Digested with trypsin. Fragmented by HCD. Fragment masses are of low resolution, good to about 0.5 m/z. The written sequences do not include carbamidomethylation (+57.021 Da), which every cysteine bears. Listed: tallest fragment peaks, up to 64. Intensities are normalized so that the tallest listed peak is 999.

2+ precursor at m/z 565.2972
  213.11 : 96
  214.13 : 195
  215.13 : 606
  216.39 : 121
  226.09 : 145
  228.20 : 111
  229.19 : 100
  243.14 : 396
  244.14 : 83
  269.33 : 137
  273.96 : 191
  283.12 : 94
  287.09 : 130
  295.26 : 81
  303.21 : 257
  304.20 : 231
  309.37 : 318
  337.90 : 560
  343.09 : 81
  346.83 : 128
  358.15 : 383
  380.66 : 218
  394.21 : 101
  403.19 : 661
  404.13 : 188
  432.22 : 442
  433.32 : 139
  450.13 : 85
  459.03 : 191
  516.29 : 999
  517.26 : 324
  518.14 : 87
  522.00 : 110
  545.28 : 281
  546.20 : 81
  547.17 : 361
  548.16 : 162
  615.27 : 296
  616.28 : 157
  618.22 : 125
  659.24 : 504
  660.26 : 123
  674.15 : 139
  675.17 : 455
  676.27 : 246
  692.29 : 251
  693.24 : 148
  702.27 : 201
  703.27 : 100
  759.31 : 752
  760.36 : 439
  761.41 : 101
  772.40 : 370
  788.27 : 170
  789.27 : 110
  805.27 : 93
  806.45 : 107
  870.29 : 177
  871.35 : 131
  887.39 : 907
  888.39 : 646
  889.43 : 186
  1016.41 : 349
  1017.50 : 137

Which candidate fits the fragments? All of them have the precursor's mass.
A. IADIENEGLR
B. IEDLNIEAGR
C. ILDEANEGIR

Best fit: B

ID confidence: 99%
Assigned peaks: y2-H2O (214.13); a2 (215.13); b2 (243.14); y3 (303.21); b3 (358.15); y4 (432.22); y4 M+1 (433.32); y5 (545.28); y5 M+1 (546.20); y6 (659.24); y6 M+1 (660.26); y7 (772.40); y8 (887.39); y8 M+1 (888.39); y9 (1016.41); y9 M+1 (1017.50)